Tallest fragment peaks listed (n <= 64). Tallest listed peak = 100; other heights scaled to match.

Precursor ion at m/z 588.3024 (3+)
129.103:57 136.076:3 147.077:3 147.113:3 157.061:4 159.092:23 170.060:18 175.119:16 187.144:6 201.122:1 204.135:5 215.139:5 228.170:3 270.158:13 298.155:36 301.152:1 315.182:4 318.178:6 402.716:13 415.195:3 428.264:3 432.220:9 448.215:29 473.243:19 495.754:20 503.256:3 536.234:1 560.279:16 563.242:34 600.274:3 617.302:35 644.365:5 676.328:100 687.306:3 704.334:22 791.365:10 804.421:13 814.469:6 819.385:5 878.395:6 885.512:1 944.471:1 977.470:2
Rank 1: VKLTSDLGASSSGGANNGK (0.99)
Mods: none | Calculated mass: 1761.8857 Da | Precursor error: -0.2 ppm | Backbone bonds with an ion: 13 of 18 | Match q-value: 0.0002
Fragment annotation:
y1-H2O: 129.103
y7: 617.302
y8: 704.334
y6: 560.279
y9: 791.365
y4: 432.220
b8: 814.469
y3: 318.178
y10: 878.395
y2: 204.135
b6: 644.365
y4-NH3: 415.195
y1: 147.113
y5: 503.256
b2: 228.170
y7-NH3: 600.274
y8-NH3: 687.306
b9: 885.512
y3-NH3: 301.152

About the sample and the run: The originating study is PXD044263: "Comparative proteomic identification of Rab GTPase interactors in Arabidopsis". Organism(s): Arabidopsis thaliana. The sample: strain: Col-0; material: roots; treatment: naphthyl acetic acid; dose: 5 µM; time: 3 days after treatment (17 days growth); medium: 0.3x Murashige and Skoog, 1% sucrose, liquid; extract: anti-GFP co-immunoprecipitation of crosslinked microsomes. Enzyme: trypsin. Acquisition instrument: Q Exactive.